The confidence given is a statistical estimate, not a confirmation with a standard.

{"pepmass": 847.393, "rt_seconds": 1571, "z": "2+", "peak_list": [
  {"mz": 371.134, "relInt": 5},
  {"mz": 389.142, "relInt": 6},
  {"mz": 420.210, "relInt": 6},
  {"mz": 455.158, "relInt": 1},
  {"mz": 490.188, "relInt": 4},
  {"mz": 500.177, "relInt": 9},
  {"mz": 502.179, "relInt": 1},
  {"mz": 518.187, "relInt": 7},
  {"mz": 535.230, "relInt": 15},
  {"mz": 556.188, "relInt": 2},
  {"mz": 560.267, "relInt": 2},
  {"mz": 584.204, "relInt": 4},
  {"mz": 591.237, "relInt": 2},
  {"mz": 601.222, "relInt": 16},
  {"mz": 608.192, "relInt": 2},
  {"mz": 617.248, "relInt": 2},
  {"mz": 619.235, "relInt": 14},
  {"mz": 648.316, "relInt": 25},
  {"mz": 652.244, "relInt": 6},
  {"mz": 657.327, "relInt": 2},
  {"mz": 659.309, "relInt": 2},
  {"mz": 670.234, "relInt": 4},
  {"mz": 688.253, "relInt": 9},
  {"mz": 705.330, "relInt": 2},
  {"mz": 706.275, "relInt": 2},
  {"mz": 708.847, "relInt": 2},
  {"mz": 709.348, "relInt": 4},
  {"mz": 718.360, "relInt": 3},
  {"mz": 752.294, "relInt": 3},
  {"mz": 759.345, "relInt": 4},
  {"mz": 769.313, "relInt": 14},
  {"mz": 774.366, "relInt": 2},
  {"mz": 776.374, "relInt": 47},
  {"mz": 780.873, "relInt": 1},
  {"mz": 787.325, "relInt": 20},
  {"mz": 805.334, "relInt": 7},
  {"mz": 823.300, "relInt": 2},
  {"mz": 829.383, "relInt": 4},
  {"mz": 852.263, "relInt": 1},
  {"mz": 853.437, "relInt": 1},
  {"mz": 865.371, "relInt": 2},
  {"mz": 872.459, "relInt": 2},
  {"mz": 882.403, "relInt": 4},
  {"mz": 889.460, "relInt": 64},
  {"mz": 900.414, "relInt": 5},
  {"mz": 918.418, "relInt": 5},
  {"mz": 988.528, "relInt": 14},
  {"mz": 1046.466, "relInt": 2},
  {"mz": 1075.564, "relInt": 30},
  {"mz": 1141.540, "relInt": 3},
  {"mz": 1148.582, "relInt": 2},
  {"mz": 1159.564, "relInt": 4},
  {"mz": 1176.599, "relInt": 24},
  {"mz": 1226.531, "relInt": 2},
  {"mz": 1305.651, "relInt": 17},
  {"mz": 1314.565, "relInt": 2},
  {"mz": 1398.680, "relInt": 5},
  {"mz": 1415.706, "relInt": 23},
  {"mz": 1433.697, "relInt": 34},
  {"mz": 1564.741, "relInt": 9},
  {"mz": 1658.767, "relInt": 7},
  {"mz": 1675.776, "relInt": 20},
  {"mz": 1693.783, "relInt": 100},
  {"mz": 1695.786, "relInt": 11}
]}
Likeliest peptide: EMQETSVIQLDGESK
Certainty: 0.99
PTMs: none
Bonds covered: 11 of 14
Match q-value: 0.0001
Taxon: Periconia digitata
Measured neutral mass: 1692.771 Da
Cleavage: one end was not made by the enzyme
Residues whose order the peaks leave open: G12-K15
Assigned peaks:
| m/z | ion |
|---|---|
| 371.134 | b3-H2O |
| 389.142 | b3 |
| 420.210 | y4 |
| 500.177 | b4-H2O |
| 518.187 | b4 |
| 535.230 | y5 |
| 591.237 | a5 |
| 601.222 | b5-H2O |
| 619.235 | b5 |
| 648.316 | y6 |
| 688.253 | b6-H2O |
| 706.275 | b6 |
| 708.847 | y13-NH3(2+) |
| 759.345 | y7-NH3 |
| 774.366 | y14-NH3(2+) |
| 776.374 | y7 |
| 787.325 | b7-H2O |
| 805.334 | b7 |
| 889.460 | y8 |
| 900.414 | b8-H2O |
| 918.418 | b8 |
| 988.528 | y9 |
| 1046.466 | b9 |
| 1075.564 | y10 |
| 1141.540 | b10-H2O |
| 1159.564 | b10 |
| 1176.599 | y11 |
| 1305.651 | y12 |
| 1314.565 | b12-NH3 |
| 1415.706 | y13-H2O |
| 1433.697 | y13 |
| 1564.741 | y14 |
| 1693.783 | prec |

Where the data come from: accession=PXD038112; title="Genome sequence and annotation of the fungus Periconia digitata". The sample was obtained from Periconia digitata. Sample details: strain: Y3 (CNCM I-4278); material: mycelium. Protease: trypsin. The experiment used timsTOF Pro as its mass spectrometer.